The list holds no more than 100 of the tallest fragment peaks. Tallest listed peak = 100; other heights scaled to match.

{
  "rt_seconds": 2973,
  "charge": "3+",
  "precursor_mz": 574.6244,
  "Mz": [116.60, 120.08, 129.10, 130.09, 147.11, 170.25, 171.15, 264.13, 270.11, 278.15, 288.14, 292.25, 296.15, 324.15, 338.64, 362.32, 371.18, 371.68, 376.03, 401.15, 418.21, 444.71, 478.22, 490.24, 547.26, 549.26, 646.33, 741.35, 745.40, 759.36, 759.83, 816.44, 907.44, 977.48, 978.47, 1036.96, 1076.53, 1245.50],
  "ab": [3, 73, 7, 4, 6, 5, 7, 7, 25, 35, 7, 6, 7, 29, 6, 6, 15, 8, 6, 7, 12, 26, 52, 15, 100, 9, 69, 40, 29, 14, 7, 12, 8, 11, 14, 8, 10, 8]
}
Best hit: HWPGPPSFAVVGPDMK
Probability correct: 0.99
Next best: n/a
Chemical formula: C81H116N20O20S; Theoretical neutral mass: 1720.8395 Da; Mass error: +6.9 ppm; Bonds covered: 11 of 15; Residues whose order the peaks leave open: H1-W2, P3-G4, P6-S7, P13-D14
Ions assigned:
immonium F: 120.08
y1-H2O: 129.10
y1-NH3: 130.09
y1: 147.11
GPD internal: 270.11
y2: 278.15
b5++: 288.14
a2: 296.15
b2: 324.15
b7-H2O++: 371.18
GPDM internal: 401.15
b8-H2O++: 444.71
b4: 478.22
y4: 490.24
y5: 547.26
y6: 646.33
b7-H2O: 741.35
y7: 745.40
b7: 759.36
y8: 816.44
b9: 977.48
b10: 1076.53

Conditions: Taxonomy: Homo sapiens. Fragmentation was done with HCD.